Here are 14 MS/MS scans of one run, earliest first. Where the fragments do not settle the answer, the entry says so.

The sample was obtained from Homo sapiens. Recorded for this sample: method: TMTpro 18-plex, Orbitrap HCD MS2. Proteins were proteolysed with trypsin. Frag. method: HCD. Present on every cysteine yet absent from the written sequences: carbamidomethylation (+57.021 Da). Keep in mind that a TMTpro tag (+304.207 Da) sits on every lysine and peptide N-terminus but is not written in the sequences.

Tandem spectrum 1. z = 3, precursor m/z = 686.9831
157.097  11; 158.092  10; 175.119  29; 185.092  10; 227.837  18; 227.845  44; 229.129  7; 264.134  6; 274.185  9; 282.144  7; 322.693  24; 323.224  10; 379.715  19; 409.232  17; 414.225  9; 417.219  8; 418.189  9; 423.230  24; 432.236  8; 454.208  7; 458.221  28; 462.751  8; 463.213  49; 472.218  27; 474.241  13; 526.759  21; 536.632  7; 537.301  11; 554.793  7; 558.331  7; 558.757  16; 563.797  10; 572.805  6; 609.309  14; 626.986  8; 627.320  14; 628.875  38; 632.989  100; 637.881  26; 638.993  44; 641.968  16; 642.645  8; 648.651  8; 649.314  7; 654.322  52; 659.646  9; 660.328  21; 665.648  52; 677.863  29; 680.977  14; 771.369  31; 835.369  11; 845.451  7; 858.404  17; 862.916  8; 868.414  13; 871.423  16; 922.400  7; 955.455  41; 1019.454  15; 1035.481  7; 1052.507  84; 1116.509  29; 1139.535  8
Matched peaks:
ion	m/z
y(1) +R	175.119
y(3) +NQ	417.219
y(7)	835.369
y(7) 2+	418.189
y(8) +S	922.400
y(9) +P	1019.454
y(10) +P	1116.509
y(10) 2+	558.757
b(5) 2+	472.218
y(1)-NH3	158.092
y(7)-CH4SO	771.369
y(8)-CH4SO	858.404
y(9)-CH4SO	955.455
y(10)-CH4SO	1052.507
y(10)-CH4SO 2+	526.759
y(11)-CH4SO	1139.535
b(2)-NH3	558.331
b(3)-H3PO4 2+	322.693
b(4)-H3PO4 2+	379.715
b(5)-H3PO4	845.451
b(5)-H3PO4 2+	423.230
b(5)-H2O 2+	463.213
b(8)-H3PO4 2+	563.797
parent-H3PO4 3+	654.322
parent-CH4SO 3+	665.648
parent-H2O 3+	680.977
SPP-H2O internal	264.134
SPP internal	282.144
Top candidate: RNS(+79.97)NSPPSPSSM(+15.99)NQR
Reliability: 95%
PTMs: phosphorylation on S3 and oxidation on M12
Precursor mass error: +0.0 ppm
Intensity explained: 51%
Bonds covered: 6 of 14
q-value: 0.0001
Precursor neutral mass: 2057.927 Da
Order not shown by the fragments: R1-S5, P9-M12, N13-Q14

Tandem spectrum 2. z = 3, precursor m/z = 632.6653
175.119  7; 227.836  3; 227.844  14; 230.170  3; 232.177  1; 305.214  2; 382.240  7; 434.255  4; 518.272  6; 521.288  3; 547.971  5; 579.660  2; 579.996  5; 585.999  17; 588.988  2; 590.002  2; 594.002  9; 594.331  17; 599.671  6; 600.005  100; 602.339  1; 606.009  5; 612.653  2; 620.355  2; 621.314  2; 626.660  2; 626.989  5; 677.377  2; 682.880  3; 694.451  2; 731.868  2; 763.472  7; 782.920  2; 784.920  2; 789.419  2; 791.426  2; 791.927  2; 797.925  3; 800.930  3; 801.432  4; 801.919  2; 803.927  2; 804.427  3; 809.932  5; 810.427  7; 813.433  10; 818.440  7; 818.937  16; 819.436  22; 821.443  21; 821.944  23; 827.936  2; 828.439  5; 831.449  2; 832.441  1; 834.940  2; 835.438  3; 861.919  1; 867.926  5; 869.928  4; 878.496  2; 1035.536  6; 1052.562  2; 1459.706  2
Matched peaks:
ion	m/z
y(1) +R	175.119
y(3) +SK	694.451
y(10) 2+	731.868
b(1) +E	434.255
b(2) +S	521.288
b(3) +V	620.355
b(4) +G	677.377
b(7) +SRD	1035.536
b(7) 2+	518.272
y(4)-H3PO4	763.472
y(4)-H3PO4 2+	382.240
y(5)-H3PO4	878.496
y(10)-H3PO4 2+	682.880
b(3)-H2O	602.339
parent-H3PO4 3+	600.005
parent-H2O 3+	626.660
parent-NH3 3+	626.989
cleaved tag	305.214
Top candidate: ESVGSRDS(+79.97)SKR
Reliability: 90%
Other contenders: ESVGSRDSS(+79.97)KR - 5%
Too few site-determining ions to place the modification firmly.
PTMs: phosphorylation on S8
Precursor mass error: -1.0 ppm
Intensity explained: 38%
Bonds covered: 7 of 10
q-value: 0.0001
Precursor neutral mass: 1894.974 Da
Order not shown by the fragments: S5-D7, S9-K10

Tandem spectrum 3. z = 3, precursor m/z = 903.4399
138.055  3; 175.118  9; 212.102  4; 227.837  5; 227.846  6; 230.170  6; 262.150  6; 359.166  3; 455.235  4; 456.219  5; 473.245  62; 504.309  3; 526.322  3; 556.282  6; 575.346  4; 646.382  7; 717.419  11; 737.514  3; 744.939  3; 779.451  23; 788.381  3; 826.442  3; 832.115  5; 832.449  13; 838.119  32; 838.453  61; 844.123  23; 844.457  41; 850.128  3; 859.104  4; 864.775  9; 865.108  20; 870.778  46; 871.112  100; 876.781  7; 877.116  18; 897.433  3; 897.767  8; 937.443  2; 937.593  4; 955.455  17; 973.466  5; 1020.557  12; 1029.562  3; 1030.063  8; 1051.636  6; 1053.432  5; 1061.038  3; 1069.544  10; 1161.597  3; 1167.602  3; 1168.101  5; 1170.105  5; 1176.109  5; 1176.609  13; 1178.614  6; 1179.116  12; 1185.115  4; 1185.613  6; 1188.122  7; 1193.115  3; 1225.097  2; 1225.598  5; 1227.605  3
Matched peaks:
ion	m/z
y(1) +R	175.118
y(2) +S	262.150
y(4) +PN	473.245
y(9)	1053.432
b(1) +K	737.514
b(3) +AE	937.593
b(4) +N	1051.636
b(4) 2+	526.322
b(8) 2+	744.939
y(3)-NH3	359.166
y(4)-H2O	455.235
y(4)-NH3	456.219
y(5)-H3PO4	556.282
y(9)-H3PO4	955.455
b(9)-H3PO4 2+	779.451
b(14)-H3PO4 2+	1069.544
parent-H3PO4 3+	870.778
parent-H2O 3+	897.433
parent-NH3 3+	897.767
parent-H3PO4 3+ isotope	871.112
Top candidate: KAENPSPRS(+79.97)PSSQT(+79.97)PNSR
Reliability: 95%
PTMs: phosphorylation on S9 and phosphorylation on T14
Precursor mass error: +0.1 ppm
Intensity explained: 45%
Bonds covered: 8 of 17
Precursor neutral mass: 2707.298 Da
Order not shown by the fragments: A2-E3, P5-R8, P10-T14, P15-N16

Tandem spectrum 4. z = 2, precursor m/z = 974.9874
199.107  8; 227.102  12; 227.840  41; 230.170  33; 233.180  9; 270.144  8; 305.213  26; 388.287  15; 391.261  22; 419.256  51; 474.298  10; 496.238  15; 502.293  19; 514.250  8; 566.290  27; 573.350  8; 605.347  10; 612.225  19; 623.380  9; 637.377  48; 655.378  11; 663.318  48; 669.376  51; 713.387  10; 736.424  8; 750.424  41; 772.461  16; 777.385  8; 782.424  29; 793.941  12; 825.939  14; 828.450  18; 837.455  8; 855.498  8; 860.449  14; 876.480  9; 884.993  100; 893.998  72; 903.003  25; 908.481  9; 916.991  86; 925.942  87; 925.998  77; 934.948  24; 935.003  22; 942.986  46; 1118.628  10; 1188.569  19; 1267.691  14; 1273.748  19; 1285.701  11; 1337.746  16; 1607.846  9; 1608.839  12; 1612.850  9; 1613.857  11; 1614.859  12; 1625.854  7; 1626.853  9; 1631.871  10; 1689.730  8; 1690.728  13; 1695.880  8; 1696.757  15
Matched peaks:
ion	m/z
y(5)	612.225
b(1) +N	419.256
b(2) +M(+15.99)	566.290
b(4) +PN	777.385
b(5) 2+ +K	605.347
b(6) +Q	1337.746
b(6) 2+	669.376
b(8) 2+ +PE	782.424
b(9) 2+ +S	825.939
y(5)-H3PO4	514.250
y(9)-H3PO4	1285.701
b(2)-CH4SO	502.293
b(4)-CH4SO	713.387
b(6)-CH4SO	1273.748
b(10)-H3PO4 2+	860.449
a(1)	391.261
parent-H3PO4 2+	925.998
parent-CH4SO 2+	942.986
PNKQ internal	772.461
cleaved tag	305.213
Top candidate: NM(+15.99)PNKQPESS(+79.97)L
Reliability: 90%
Other contenders: NM(+15.99)PNKQPES(+79.97)SL - 5%
Too few site-determining ions to place the modification firmly.
PTMs: oxidation on M2 and phosphorylation on S10
Precursor mass error: -1.0 ppm
Intensity explained: 34%
Bonds covered: 7 of 10
Precursor neutral mass: 1947.960 Da
Order not shown by the fragments: P3-N4, P7-E8, S10-L11

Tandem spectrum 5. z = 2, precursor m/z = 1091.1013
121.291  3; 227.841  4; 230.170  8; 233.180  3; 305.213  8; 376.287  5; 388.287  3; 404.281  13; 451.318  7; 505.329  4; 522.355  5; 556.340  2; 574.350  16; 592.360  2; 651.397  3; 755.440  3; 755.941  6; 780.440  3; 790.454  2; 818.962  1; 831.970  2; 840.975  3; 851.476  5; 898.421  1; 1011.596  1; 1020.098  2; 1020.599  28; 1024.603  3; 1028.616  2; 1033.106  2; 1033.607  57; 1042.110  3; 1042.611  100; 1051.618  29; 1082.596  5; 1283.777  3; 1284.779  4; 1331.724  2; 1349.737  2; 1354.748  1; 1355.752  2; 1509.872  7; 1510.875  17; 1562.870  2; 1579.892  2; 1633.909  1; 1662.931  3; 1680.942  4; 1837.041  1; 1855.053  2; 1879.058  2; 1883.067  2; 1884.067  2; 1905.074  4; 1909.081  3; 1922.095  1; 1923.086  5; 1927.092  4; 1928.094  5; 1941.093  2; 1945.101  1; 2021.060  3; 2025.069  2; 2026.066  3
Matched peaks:
ion	m/z
y(1) +K	451.318
y(2) +A	522.355
y(3) +E	651.397
y(4) +E	780.440
y(5) +A	851.476
y(6) +K	1283.777
y(8) +PE	1509.872
y(8) 2+	755.440
b(1) +V	404.281
b(2) +T	505.329
b(5) +S(+79.97)PE	898.421
b(3)-H3PO4	574.350
a(1)	376.287
parent-H3PO4 2+	1042.110
parent-NH3 2+	1082.596
cleaved tag	305.213
y(6) isotope	1284.779
Top candidate: VTS(+79.97)PEKAEEAK
Reliability: 98%
PTMs: phosphorylation on S3
Precursor mass error: -1.4 ppm
Intensity explained: 22%
Bonds covered: 9 of 10
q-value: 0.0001
Precursor neutral mass: 2180.188 Da
Order not shown by the fragments: P4-E5

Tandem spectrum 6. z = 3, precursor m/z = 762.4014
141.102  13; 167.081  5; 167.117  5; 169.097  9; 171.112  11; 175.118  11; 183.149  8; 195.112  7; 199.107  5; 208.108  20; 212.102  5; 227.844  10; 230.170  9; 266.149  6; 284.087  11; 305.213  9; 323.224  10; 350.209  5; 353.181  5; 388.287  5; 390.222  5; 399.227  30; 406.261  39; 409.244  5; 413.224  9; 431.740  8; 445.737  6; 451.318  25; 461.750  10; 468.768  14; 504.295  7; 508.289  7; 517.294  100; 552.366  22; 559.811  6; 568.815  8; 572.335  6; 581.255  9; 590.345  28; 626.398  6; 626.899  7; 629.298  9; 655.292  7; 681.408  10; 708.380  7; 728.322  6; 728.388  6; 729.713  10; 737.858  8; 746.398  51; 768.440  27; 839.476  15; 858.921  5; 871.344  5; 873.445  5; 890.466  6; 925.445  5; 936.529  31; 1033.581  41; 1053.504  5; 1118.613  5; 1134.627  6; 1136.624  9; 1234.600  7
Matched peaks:
ion	m/z
y(1) +K	451.318
y(2) +T	552.366
y(3) +E	681.408
y(4) +S	768.440
y(5) +A	839.476
y(6) +P	936.529
y(6) 2+	468.768
y(7) +P	1033.581
y(7) 2+	517.294
y(8) +T	1134.627
b(1) +T	406.261
b(3) +PS	590.345
y(7)-H2O 2+	508.289
b(3)-H2O	572.335
b(5)-H3PO4	746.398
b(9)-H2O	1234.600
PA-CO internal	141.102
PP-CO internal	167.117
PA internal	169.097
TP-CO internal	171.112
PP internal	195.112
TP internal	199.107
PPA internal	266.149
PPAS internal	353.181
PPIT internal	409.244
cleaved tag	305.213
Top candidate: TPSSS(+79.97)PPITPPASETK
Reliability: 75%
Other contenders: TPSS(+79.97)SPPITPPASETK - 20%
Too few site-determining ions to place the modification firmly.
Precursor neutral mass: 2284.182 Da

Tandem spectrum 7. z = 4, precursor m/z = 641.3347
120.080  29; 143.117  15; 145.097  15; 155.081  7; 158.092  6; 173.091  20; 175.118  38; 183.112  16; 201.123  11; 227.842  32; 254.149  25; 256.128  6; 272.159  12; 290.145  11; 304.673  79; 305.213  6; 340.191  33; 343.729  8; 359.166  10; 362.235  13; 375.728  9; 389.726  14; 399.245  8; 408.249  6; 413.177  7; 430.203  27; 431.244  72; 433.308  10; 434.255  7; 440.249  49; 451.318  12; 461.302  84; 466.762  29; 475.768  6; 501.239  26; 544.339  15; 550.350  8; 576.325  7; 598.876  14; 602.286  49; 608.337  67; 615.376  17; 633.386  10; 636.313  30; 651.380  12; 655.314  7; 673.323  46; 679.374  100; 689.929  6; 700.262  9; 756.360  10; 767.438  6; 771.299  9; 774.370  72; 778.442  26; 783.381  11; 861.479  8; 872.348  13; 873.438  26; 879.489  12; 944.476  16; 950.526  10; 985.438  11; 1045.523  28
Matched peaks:
ion	m/z
y(1) +K	451.318
y(4) 2+ +SKE	550.350
y(5) 2+ +P	598.876
b(1) +E	434.255
b(3) +SD	636.313
b(4) +F	783.381
b(6) +SD	985.438
y(1)-H2O	433.308
y(6)-H3PO4 2+	633.386
y(7)-H3PO4 2+	689.929
F immonium	120.080
cleaved tag	305.213
Top candidate: ESDFSDTLS(+79.97)PSKEK
Reliability: 90%
PTMs: phosphorylation on S9
Precursor mass error: +0.5 ppm
Intensity explained: 11%
Bonds covered: 7 of 13
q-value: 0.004
Precursor neutral mass: 2561.310 Da
Order not shown by the fragments: S2-D3, S5-D6, T7-S9, S11-E13

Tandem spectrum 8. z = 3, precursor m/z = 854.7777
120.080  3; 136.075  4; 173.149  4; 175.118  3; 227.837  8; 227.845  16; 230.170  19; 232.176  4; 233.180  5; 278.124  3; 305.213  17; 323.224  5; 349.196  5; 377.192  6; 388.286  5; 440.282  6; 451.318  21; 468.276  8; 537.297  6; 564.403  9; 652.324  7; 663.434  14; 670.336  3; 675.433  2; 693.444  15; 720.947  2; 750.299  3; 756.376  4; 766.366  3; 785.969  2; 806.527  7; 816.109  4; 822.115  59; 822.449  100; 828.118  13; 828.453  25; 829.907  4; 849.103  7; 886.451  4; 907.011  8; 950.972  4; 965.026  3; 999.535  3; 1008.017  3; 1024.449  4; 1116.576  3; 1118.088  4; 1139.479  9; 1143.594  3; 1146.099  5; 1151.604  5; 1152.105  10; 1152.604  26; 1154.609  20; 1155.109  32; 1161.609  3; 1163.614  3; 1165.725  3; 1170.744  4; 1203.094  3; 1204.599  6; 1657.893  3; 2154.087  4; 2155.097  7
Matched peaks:
ion	m/z
y(1) +K	451.318
y(2) +L	564.403
y(3) +E	693.444
y(4) +I	806.527
y(6) 2+ +SK	663.434
y(7) 2+ +D	720.947
y(10) 2+ +NEE	907.011
b(1) +Y	468.276
b(3) +S(+79.97)D	750.299
y(3)-H2O	675.433
b(2)-H3PO4	537.297
b(3)-H3PO4	652.324
b(4)-H3PO4	766.366
b(6)-H3PO4	1024.449
b(7)-H3PO4	1139.479
b(9)-H3PO4 2+	829.907
b(10)-H3PO4 2+	886.451
b(11)-H3PO4 2+	950.972
a(1)	440.282
parent-H3PO4 3+	822.115
parent-NH3 3+	849.103
Y immonium	136.075
cleaved tag	305.213
parent-H3PO4 3+ isotope	822.449
Top candidate: YS(+79.97)DNEEDSKIELK
Reliability: 99%
PTMs: phosphorylation on S2
Precursor mass error: +1.1 ppm
Intensity explained: 53%
Bonds covered: 8 of 12
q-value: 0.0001
Precursor neutral mass: 2561.311 Da
Order not shown by the fragments: S2-D3, N4-E6, S8-K9

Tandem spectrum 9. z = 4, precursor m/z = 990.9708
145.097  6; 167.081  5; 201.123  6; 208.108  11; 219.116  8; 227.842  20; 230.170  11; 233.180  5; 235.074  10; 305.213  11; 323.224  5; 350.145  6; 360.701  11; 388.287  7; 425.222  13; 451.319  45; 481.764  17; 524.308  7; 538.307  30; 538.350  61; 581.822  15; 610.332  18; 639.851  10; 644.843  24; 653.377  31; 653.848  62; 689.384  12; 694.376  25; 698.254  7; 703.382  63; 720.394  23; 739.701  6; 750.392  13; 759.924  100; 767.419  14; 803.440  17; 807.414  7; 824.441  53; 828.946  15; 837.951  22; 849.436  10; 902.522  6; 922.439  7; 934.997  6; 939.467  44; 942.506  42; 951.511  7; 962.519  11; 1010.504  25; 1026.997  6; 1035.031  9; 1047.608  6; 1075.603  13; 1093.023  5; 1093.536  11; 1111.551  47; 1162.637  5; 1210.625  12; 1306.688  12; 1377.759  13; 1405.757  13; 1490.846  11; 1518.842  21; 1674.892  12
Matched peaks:
ion	m/z
y(1) +K	451.319
y(2) +S	538.350
y(3) +D	653.377
y(4) +N	767.419
y(5) +G	824.441
b(4)	720.394
b(4) 2+	360.701
b(5) +E	849.436
b(5) 2+	425.222
b(6) +L	962.519
b(6) 2+	481.764
b(7) +L	1075.603
b(7) 2+	538.307
b(8) +S	1162.637
b(8) 2+	581.822
b(9) 2+ +G	610.332
b(10) +S	1306.688
b(10) 2+	653.848
b(11) +V	1405.757
b(11) 2+	703.382
b(12) +L	1518.842
b(12) 2+	759.924
b(13) 2+ +S	803.440
b(18) 2+	1093.023
y(4)-NH3	750.392
y(5)-NH3	807.414
y(8)-NH3	1093.536
b(10)-H2O 2+	644.843
b(11)-H2O 2+	694.376
b(14)-H3PO4	1674.892
b(14)-H3PO4 2+	837.951
b(17)-H2O 2+	1026.997
a(7)	1047.608
a(11)	1377.759
a(12)	1490.846
LS internal	201.123
M(+15.99)S internal	235.074
cleaved tag	305.213
Top candidate: RGSDELLSGSVLSS(+79.97)PNSNM(+15.99)SSM(+15.99)VVTANGNDSK
Reliability: 95%
PTMs: phosphorylation on S14, oxidation on M19 and oxidation on M22
Precursor mass error: -5.0 ppm
Intensity explained: 71%
Bonds covered: 16 of 31
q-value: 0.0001
Precursor neutral mass: 3959.854 Da
Order not shown by the fragments: R1-D4, S14-N18, M19-N27

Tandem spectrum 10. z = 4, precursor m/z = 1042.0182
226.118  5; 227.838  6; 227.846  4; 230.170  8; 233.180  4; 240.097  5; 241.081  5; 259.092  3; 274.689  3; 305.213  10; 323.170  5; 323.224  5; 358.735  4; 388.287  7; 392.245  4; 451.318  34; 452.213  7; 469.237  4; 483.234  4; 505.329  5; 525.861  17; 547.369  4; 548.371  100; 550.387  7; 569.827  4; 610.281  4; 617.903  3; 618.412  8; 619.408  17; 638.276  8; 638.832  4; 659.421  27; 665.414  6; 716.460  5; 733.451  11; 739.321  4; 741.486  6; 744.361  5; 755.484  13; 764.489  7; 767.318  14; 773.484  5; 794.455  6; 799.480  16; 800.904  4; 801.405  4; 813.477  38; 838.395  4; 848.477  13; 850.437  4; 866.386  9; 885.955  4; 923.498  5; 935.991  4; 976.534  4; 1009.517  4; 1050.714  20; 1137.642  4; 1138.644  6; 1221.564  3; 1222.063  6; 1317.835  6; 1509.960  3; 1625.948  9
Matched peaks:
ion	m/z
y(1) +K	451.318
y(2) +P	548.371
y(2) 2+	274.689
y(3) +A	619.408
y(4) +N	733.451
y(5) +D	848.477
y(6) +Q	976.534
b(1) +S	392.245
b(2) +I	505.329
b(3) +L	618.412
b(4) +K	1050.714
b(4) 2+	525.861
b(6) 2+ +PS	617.903
b(9) +T(+79.97)PI	1625.948
b(9) 2+	813.477
y(20)-H3PO4 2+	1221.564
b(7)-H3PO4	1317.835
b(7)-H3PO4 2+	659.421
b(9)-H3PO4 2+	764.489
PQ internal	226.118
EE-H2O internal	241.081
EE internal	259.092
PPQ internal	323.170
PPQE internal	452.213
PPQEGE internal	638.276
cleaved tag	305.213
y(20)-H3PO4 2+ isotope	1222.063
Top candidate: SILKPST(+79.97)PIPPQEGEEVGES(+79.97)SEEQDNAPK
Reliability: 45%
Other contenders: SILKPST(+79.97)PIPPQEGEEVGESS(+79.97)EEQDNAPK - 45%
Too few site-determining ions to place the modification firmly.
Precursor neutral mass: 4164.044 Da

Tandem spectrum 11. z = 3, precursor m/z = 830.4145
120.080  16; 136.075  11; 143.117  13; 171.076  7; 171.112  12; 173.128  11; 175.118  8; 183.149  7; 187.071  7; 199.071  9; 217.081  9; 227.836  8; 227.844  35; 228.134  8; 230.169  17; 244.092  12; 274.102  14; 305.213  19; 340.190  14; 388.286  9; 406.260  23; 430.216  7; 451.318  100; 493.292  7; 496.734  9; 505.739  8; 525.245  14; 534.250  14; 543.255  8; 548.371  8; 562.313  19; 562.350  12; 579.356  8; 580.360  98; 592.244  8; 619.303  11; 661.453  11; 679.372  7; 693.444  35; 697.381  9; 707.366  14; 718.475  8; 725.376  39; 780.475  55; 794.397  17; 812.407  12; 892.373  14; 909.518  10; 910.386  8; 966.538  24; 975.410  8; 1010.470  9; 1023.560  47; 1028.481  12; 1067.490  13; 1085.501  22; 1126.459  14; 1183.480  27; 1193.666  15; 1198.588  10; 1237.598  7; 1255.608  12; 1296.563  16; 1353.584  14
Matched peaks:
ion	m/z
y(1) +K	451.318
y(2) +E	580.360
y(3) +L	693.444
y(4) +S	780.475
y(5) +E	909.518
y(6) +G	966.538
y(7) +G	1023.560
y(9) +GL	1193.666
b(1) +T	406.260
b(2) +S	493.292
b(5) +S(+79.97)YS	910.386
b(7) +TD	1126.459
b(8) +G	1183.480
b(9) +L	1296.563
b(10) +G	1353.584
y(2)-H2O	562.350
b(3)-H3PO4	562.313
b(4)-H3PO4	725.376
b(5)-H3PO4	812.407
b(5)-H2O	892.373
b(7)-H3PO4	1028.481
b(8)-H3PO4	1085.501
b(9)-H3PO4	1198.588
b(10)-H3PO4	1255.608
GL-CO internal	143.117
GL internal	171.112
GE internal	187.071
TD-H2O internal	199.071
TD internal	217.081
GLG internal	228.134
GGE internal	244.092
TDG internal	274.102
Y immonium	136.075
cleaved tag	305.213
Top candidate: TSS(+79.97)YSTDGLGLGGESLEK
Reliability: 95%
PTMs: phosphorylation on S3
Precursor mass error: -0.6 ppm
Intensity explained: 70%
Bonds covered: 14 of 17
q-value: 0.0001
Precursor neutral mass: 2488.222 Da
Order not shown by the fragments: S3-S5, T6-D7

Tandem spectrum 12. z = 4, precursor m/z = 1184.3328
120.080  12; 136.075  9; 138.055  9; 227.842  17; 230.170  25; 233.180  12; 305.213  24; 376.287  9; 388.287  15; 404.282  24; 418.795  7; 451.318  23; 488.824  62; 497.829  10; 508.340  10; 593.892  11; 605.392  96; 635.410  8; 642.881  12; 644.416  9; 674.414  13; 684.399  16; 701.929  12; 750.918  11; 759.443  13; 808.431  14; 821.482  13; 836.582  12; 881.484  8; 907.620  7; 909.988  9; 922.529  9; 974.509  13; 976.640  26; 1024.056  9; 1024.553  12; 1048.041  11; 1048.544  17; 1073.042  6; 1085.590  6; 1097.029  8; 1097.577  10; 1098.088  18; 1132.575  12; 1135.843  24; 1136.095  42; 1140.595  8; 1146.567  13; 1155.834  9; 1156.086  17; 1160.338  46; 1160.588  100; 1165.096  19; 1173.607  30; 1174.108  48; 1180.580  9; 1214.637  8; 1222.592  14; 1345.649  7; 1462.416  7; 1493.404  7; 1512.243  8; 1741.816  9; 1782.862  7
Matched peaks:
ion	m/z
y(1) +K	451.318
y(2) +G	508.340
y(3) +P	605.392
y(13) 2+	1073.042
y(16) 2+ +PSD	1222.592
b(1) +V	404.282
b(2) +K	836.582
b(2) 2+	418.795
b(3) +A	907.620
b(6) 2+ +S(+79.97)PI	642.881
y(4)-H3PO4	674.414
y(5)-H3PO4	821.482
y(6)-H3PO4	922.529
y(7)-H3PO4	1085.590
y(8)-H3PO4	1214.637
y(10)-H3PO4 2+	881.484
y(13)-H3PO4 2+	1024.056
y(16)-H3PO4 2+	1173.607
b(4)-H3PO4	976.640
b(4)-H3PO4 2+	488.824
b(6)-H3PO4 2+	593.892
b(7)-H3PO4 2+	644.416
b(7)-H2O 2+	684.399
a(1)	376.287
F immonium	120.080
Y immonium	136.075
cleaved tag	305.213
y(13)-H3PO4 2+ isotope	1024.553
y(16)-H3PO4 2+ isotope	1174.108
Top candidate: VKAS(+79.97)PITNDGEDEFVPSDGLDKDEYTFS(+79.97)PGK
Reliability: 98%
PTMs: phosphorylation on S4 and phosphorylation on S28
Precursor mass error: -3.5 ppm
Intensity explained: 49%
Bonds covered: 9 of 30
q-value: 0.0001
Precursor neutral mass: 4733.302 Da
Order not shown by the fragments: S4-I6, T7-V15, P16-D18, G19-S28

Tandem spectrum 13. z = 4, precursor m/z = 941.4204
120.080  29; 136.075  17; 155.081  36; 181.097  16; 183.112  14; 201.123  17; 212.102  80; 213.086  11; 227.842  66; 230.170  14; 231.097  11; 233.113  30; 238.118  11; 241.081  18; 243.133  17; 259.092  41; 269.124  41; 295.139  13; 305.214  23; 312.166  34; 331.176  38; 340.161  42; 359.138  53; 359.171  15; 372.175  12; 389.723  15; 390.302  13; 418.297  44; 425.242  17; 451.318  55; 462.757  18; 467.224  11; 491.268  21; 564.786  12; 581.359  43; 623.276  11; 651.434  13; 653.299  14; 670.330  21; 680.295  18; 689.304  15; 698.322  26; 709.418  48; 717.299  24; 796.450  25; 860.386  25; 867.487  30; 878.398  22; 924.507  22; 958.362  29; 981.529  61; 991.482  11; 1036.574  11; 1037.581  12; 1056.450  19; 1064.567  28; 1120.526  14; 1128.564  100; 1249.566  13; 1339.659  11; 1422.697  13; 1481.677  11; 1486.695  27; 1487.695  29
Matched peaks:
ion	m/z
y(2) +VD	233.113
b(1) +L	418.297
b(2) +Y	581.359
b(3) +Q	709.418
b(4) +S	796.450
b(5) +A	867.487
b(6) +G	924.507
b(7) +G	981.529
b(8) +M(+15.99)	1128.564
b(11) +PGG	1339.659
b(12) +M(+15.99)	1486.695
y(16)-H3PO4	1481.677
b(8)-CH4SO	1064.567
b(12)-CH4SO	1422.697
a(1)	390.302
PGG internal	212.102
PGGG internal	269.124
PGGGA internal	340.161
GGM(+15.99)P internal	359.138
PGGF internal	359.171
IEE internal	372.175
F immonium	120.080
Y immonium	136.075
cleaved tag	305.214
b(12) isotope	1487.695
Top candidate: LYQSAGGM(+15.99)PGGM(+15.99)PGGFPGGGAPPS(+79.97)GGASSGPTIEEVD
Reliability: 25%
Other contenders: LYQSAGGM(+15.99)PGGM(+15.99)PGGFPGGGAPPSGGAS(+79.97)SGPTIEEVD - 25%; LYQSAGGM(+15.99)PGGM(+15.99)PGGFPGGGAPPSGGASS(+79.97)GPTIEEVD - 25%; LYQSAGGM(+15.99)PGGM(+15.99)PGGFPGGGAPPSGGASSGPT(+79.97)IEEVD - 20%
Too few site-determining ions to place the modification firmly.
Precursor neutral mass: 3761.652 Da

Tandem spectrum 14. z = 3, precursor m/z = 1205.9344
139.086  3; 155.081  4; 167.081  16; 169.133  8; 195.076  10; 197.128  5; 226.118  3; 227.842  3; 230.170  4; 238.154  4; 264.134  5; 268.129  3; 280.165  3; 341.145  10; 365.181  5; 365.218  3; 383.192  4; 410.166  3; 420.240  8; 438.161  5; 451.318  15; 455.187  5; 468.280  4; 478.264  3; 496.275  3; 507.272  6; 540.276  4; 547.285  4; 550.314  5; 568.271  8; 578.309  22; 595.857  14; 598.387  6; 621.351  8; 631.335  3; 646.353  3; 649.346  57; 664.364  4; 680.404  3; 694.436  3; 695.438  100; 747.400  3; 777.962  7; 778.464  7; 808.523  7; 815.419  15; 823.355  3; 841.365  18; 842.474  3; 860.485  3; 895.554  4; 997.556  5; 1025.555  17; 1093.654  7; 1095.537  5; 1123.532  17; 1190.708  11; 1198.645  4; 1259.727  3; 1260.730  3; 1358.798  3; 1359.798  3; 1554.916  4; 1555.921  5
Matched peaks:
ion	m/z
y(1) +K	451.318
y(2) +F	598.387
y(3) +P	695.438
y(4) +I	808.523
y(5) +S	895.554
y(7) +PT	1093.654
y(8) +P	1190.708
y(8) 2+	595.857
b(1) +D	420.240
b(2) +S	507.272
b(3) +A	578.309
b(4) +A	649.346
b(8)	1123.532
y(9)-H3PO4	1259.727
y(10)-H3PO4	1358.798
y(12)-H3PO4	1554.916
y(12)-H3PO4 2+	777.962
b(4)-H2O	631.335
b(6)-H3PO4	815.419
b(8)-H3PO4	1025.555
a(3)	550.314
a(4)	621.351
a(8)	1095.537
PG internal	155.081
PV-CO internal	169.133
PV internal	197.128
PGA internal	226.118
PGAD internal	341.145
PIPG internal	365.218
ADPV internal	383.192
PGADN internal	455.187
PPTSI internal	496.275
PGADNL internal	568.271
y(12)-H3PO4 2+ isotope	778.464
y(9)-H3PO4 isotope	1260.730
y(10)-H3PO4 isotope	1359.798
y(12)-H3PO4 isotope	1555.921
Top candidate: DSAAPS(+79.97)PIPGADNLSADPVVS(+79.97)PPTSIPFK
Reliability: 99%
PTMs: phosphorylation on S6 and phosphorylation on S21
Precursor mass error: +0.2 ppm
Intensity explained: 76%
Bonds covered: 12 of 28
Precursor neutral mass: 3614.781 Da
Order not shown by the fragments: P5-I8, P9-S21, P23-T24